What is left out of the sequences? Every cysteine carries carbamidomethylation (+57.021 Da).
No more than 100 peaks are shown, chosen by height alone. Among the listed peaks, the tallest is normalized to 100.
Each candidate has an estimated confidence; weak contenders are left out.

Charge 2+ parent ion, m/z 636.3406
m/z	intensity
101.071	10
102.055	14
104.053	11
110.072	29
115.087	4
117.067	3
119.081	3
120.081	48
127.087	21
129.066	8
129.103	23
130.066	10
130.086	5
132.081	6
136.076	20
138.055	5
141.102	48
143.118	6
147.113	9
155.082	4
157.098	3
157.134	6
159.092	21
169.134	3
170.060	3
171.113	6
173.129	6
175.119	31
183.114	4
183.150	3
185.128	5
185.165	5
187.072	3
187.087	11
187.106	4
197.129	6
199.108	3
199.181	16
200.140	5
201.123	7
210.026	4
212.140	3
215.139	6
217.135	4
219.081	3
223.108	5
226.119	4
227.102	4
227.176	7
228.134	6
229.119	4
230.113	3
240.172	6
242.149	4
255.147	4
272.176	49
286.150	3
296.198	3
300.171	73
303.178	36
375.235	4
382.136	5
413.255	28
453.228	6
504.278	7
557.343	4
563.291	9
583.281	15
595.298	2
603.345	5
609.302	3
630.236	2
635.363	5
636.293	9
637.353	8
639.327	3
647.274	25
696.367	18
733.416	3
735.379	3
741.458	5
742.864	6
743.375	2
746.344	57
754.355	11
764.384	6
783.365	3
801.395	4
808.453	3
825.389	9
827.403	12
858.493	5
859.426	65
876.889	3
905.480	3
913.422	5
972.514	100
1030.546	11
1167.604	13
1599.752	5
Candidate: IWLLVNDDQR
Posterior probability: 99%
Mods: none
Formula: C57H90N16O17
Explained intensity: 45%
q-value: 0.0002
Measured neutral mass: 1270.667 Da
Order not fixed by the main ion series: I1-W2, N6-D8
Peak identities: imm. Q at 101.071, imm. W at 159.092, y1 at 175.119, int(LL-CO) at 199.181, int(LL) at 227.176, a2 at 272.176, y2-NH3 at 286.150, b2 at 300.171, y2 at 303.178, b3 at 413.255, y5 at 647.274, y6 at 746.344, y7 at 859.426, y8 at 972.514

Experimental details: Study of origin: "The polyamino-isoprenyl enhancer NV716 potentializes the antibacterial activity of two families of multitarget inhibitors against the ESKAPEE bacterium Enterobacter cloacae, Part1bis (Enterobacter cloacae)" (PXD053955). Sample organism: Enterobacter cloacae. Conditions of this sample: strain: ATCC 23355; material: cell lysate; extract: streptavidin enrichment of click-labelled proteins. The peptides come from proteins digested with trypsin. Mass spectrometer: Q Exactive Plus. Fragments with a clear isotope pattern were recalculated as singly charged ions.